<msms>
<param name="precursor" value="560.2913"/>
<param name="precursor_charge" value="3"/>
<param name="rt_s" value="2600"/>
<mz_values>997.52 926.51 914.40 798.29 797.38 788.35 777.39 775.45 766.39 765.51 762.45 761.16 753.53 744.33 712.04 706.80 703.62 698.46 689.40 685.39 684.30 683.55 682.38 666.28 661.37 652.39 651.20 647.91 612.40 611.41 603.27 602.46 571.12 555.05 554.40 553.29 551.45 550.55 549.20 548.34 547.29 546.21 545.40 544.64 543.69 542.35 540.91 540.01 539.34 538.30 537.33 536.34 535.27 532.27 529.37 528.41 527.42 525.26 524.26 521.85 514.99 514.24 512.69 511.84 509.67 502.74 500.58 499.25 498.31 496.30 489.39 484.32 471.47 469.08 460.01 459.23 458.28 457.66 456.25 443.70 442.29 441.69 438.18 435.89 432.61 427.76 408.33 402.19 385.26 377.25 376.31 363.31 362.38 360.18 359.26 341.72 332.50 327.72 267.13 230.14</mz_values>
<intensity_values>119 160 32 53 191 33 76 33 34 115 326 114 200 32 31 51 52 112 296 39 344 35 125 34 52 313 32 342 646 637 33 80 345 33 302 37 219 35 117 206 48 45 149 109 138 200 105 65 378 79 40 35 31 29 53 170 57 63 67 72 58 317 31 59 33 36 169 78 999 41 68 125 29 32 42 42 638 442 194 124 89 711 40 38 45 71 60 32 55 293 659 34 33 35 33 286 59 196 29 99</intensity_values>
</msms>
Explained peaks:
267.13,y2-NH3+
341.72,b4++
385.26,y3+
438.18,y4-H2O+
441.69,b6++
456.25,y4+
458.28,b2+
459.23,b2+ 13C
498.31,b7++
545.40,b3+
546.21,b3+ 13C
554.40,prec-H2O+++
571.12,y5+
602.46,y11-H2O++
611.41,y11++
612.40,b9++
647.91,b10++
682.38,b4+
683.55,b4+ 13C
684.30,y6+
685.39,y6+ 13C
689.40,b11-H2O++
698.46,b11++
753.53,b12-H2O++ or b5+
762.45,b12++
797.38,y7+
798.29,y7+ 13C
926.51,y8+
997.52,y9+
Top hit: [TMT6plex]-LDSHAELLDATQH - almost certain, 99%
Modified residues: a TMT 6/10/11-plex tag on the N-terminus
Formula: C69[13C]4H116N19[15N]O25
Calculated mass: 1677.8525 Da
Error: -0.3 ppm
Explained intensity: 52%
Bond coverage: 11 of 12
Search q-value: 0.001
Source protein: Arf-GAP with coiled-coil, ANK repeat and PH domain-containing protein 1 (ACAP1, Q15027)
Observed mass: 1677.852 Da
Residues the ladder does not order: L1-D2

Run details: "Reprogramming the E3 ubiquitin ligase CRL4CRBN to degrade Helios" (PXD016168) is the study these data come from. The specimen is from Homo sapiens. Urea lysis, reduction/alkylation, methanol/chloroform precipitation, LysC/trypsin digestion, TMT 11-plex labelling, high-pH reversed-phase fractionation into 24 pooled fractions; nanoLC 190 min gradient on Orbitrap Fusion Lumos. The sample: run type: fraction series; strain: Jurkat; material: cells; health: T-cell acute lymphoblastic leukemia cell line; time: 4 hours; tmt channels: vehicle (DMSO) x3, ALV1 1 µM, ALV2 1 µM; fraction: 3. Proteins were cut into peptides with trypsin. Note that the data were acquired on Orbitrap Fusion Lumos with CID fragmentation. MS2 resolution: low (0.5 m/z tolerance).